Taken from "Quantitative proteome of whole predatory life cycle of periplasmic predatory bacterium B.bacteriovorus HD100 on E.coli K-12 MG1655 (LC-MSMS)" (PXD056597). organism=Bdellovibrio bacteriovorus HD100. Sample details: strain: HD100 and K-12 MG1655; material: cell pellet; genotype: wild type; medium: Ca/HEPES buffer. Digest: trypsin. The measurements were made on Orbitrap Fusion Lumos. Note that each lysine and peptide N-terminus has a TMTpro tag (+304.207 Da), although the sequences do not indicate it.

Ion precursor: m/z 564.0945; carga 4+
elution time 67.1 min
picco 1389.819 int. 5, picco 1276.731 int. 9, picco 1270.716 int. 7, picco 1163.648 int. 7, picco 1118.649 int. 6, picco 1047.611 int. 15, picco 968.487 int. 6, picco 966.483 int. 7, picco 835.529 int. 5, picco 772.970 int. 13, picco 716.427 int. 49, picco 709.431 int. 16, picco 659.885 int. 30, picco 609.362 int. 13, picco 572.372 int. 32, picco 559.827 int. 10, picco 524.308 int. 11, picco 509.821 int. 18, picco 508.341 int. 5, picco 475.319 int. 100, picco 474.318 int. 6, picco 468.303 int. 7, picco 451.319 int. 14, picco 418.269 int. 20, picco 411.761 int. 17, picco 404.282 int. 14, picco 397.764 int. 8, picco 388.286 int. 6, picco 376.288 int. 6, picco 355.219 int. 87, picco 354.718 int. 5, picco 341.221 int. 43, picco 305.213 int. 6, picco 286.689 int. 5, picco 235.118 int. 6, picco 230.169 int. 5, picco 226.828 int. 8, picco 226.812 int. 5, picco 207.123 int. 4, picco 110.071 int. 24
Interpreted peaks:
m/z 835.529: y(4)+
m/z 418.269: y(4)++
m/z 1047.611: y(6)+ +PD
m/z 524.308: y(6)++
m/z 1118.649: y(7)+ +A
m/z 559.827: y(7)++
m/z 609.362: y(8)++ +V
m/z 659.885: y(9)++ +T
m/z 716.427: y(10)++ +L
m/z 772.970: y(11)++ +I
m/z 404.282: b(1)+ +V
m/z 475.319: b(2)+ +A
m/z 572.372: b(3)+ +P
m/z 709.431: b(4)+ +H
m/z 355.219: b(4)++
m/z 411.761: b(5)++ +I
m/z 468.303: b(6)++ +L
m/z 509.821: b(7)-H2O++
m/z 376.288: a(1)+
m/z 207.123: internal-PH-CO
m/z 235.118: internal-PH
m/z 110.071: immonium H
m/z 305.213: intact tag
First choice: VAPHILTVAPDLKDR, almost certain, 99%
Matched intensity: 77%
Cleavages seen: 10 of 14
Source protein: Aspartate aminotransferase (aspC, Q6MQ59)